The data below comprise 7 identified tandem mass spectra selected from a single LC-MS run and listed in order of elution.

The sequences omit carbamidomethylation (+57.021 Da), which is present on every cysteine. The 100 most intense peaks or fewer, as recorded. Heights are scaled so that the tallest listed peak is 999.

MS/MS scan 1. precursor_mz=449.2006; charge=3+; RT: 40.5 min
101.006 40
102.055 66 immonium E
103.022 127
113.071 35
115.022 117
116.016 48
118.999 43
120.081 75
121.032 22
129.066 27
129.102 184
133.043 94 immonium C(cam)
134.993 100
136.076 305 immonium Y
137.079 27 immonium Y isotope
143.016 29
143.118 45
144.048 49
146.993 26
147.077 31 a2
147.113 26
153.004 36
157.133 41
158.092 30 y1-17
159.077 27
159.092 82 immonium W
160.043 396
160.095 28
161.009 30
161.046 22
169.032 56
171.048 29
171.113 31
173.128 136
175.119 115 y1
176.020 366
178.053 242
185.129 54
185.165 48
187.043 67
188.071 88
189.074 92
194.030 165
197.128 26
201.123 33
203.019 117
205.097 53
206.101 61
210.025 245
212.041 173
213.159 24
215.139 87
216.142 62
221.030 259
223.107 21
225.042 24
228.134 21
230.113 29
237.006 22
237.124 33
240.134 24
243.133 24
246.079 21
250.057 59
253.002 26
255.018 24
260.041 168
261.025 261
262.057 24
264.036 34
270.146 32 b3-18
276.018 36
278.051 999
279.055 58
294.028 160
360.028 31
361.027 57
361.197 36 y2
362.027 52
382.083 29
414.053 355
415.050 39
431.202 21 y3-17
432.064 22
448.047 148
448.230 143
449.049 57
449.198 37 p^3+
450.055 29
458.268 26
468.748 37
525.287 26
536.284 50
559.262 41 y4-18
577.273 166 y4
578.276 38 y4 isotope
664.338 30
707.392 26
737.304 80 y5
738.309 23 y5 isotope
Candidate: SSIASYCESWR [good]

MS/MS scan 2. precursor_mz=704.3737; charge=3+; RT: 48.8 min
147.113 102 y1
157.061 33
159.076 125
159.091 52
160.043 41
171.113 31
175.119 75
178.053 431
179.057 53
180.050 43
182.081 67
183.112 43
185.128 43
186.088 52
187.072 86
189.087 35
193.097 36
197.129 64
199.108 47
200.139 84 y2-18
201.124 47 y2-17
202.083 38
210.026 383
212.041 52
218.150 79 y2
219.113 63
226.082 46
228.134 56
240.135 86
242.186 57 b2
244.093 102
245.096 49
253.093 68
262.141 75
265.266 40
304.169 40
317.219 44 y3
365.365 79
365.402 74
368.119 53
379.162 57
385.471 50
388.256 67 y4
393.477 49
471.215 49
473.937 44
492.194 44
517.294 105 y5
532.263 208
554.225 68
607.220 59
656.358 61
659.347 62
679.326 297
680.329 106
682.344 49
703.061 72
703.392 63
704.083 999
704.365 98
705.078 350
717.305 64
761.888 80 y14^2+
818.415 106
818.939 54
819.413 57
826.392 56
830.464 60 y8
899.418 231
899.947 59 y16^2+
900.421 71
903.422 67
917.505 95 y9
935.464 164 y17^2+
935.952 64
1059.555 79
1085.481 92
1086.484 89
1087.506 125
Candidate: LKAFEKFDNTSEALEAVAK [firm]

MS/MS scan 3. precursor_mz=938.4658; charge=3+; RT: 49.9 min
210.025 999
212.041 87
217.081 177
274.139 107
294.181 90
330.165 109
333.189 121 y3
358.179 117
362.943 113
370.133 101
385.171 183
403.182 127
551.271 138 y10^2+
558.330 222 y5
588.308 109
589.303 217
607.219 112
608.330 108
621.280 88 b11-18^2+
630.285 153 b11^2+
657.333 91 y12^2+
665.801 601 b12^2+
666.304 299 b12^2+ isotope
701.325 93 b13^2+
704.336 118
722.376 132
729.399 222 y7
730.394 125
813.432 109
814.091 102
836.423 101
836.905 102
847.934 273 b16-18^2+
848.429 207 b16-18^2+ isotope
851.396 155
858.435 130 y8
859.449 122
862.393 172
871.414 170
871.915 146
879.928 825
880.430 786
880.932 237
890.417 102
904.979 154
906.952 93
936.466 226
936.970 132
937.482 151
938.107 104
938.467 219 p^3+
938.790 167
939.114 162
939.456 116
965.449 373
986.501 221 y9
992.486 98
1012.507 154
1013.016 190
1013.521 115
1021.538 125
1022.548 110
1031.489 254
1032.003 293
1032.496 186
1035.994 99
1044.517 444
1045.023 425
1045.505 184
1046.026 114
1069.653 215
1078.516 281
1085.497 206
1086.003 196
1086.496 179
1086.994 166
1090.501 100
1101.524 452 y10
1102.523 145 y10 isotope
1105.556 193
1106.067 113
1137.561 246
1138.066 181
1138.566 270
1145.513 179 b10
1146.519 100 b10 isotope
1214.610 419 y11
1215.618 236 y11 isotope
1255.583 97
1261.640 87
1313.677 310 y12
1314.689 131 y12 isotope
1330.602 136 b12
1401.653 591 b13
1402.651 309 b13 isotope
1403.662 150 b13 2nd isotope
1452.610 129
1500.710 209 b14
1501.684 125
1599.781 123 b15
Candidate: SNGMIIHYNDNAAVVIDQEGNPKGTR [good]

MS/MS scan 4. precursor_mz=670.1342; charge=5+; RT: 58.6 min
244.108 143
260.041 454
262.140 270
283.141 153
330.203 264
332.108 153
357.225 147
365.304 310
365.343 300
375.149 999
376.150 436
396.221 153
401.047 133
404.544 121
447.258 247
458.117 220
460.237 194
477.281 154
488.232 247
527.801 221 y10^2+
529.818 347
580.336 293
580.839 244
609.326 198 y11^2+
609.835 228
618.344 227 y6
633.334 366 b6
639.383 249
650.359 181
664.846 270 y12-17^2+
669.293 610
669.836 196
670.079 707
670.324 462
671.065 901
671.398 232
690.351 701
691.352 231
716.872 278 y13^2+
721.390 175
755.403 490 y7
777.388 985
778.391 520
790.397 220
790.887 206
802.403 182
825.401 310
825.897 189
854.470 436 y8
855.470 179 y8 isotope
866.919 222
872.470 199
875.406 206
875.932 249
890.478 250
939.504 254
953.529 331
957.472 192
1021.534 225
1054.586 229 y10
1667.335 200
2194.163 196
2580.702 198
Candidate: FSVNGKPIYHFMGTSTFSQYTVVHDVSVAK [good]

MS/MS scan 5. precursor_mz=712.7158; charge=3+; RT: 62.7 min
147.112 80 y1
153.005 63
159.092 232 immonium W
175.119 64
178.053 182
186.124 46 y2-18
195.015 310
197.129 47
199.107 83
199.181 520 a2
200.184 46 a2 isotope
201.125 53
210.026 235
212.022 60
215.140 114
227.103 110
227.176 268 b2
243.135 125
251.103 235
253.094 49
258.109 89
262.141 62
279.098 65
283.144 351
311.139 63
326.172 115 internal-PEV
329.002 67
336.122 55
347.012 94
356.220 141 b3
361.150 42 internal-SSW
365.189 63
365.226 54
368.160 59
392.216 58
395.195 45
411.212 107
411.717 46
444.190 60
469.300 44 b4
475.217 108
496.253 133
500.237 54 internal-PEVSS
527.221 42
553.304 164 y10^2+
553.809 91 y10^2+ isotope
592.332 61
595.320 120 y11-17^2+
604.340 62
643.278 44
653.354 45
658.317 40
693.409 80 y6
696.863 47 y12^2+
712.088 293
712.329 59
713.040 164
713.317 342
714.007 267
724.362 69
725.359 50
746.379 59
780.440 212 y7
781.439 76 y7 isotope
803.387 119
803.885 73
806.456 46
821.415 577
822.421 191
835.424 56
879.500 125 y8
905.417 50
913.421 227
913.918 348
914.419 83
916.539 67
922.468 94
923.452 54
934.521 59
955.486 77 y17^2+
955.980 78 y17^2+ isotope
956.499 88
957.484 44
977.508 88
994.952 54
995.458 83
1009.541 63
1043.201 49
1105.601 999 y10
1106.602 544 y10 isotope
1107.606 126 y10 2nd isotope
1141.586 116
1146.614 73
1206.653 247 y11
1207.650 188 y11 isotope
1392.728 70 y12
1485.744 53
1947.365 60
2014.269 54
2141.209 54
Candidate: LIELTSSWTPEVSSFRVGK [firm]

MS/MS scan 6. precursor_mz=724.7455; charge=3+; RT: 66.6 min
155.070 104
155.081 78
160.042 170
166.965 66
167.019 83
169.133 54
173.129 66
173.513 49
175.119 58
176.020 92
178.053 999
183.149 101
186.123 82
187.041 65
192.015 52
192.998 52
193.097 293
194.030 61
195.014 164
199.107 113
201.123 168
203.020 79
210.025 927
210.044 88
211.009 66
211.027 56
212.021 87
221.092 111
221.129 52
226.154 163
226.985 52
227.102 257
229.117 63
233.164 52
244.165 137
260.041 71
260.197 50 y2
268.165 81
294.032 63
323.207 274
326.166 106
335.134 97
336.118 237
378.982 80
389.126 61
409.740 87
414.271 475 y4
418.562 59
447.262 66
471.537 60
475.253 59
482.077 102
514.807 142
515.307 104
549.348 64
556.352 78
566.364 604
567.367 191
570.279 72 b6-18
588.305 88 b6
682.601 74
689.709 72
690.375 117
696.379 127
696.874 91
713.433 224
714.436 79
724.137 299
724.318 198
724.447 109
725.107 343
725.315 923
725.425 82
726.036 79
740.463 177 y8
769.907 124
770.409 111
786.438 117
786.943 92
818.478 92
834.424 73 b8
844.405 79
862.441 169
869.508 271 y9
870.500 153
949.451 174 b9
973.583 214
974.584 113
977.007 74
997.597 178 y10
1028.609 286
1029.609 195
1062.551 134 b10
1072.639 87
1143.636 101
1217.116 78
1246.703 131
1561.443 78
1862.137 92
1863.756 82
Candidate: SSDGKLFVDILKEGGVLPGIK [good]

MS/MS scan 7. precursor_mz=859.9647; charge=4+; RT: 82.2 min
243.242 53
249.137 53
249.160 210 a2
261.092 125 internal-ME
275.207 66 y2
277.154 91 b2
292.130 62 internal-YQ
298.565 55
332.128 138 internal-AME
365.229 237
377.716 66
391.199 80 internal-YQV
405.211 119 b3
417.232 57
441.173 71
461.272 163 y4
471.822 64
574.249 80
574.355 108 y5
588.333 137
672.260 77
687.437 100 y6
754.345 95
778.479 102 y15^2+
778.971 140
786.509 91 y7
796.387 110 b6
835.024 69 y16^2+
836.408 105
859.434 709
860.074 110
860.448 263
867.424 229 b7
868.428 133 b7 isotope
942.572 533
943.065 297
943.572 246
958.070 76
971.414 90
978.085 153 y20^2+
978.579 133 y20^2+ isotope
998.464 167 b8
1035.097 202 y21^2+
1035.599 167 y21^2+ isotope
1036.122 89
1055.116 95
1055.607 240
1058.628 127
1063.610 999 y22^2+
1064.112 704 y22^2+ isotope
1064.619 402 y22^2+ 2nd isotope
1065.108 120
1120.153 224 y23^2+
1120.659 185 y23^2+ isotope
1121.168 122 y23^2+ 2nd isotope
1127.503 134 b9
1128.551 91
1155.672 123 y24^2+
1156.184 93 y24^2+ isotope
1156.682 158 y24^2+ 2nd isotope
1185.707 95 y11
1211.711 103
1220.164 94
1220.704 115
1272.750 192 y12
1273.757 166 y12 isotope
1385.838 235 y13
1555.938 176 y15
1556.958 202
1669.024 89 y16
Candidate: LYQVEYAMEAIGNAGSAIGILSKDGVVLIGEKK [firm]

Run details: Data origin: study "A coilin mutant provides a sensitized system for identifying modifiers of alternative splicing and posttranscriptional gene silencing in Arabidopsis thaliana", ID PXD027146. Species sampled: Arabidopsis thaliana. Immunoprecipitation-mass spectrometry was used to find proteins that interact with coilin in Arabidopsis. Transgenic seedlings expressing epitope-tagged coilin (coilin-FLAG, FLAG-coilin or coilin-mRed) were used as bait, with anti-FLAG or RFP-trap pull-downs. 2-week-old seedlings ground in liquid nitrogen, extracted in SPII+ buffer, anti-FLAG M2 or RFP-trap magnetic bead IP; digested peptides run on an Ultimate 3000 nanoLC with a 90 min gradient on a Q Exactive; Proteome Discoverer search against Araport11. Sample conditions: strain: Col-0; material: seedlings; time: 2 weeks old. Digestion: trypsin. Acquired on Q Exactive with HCD.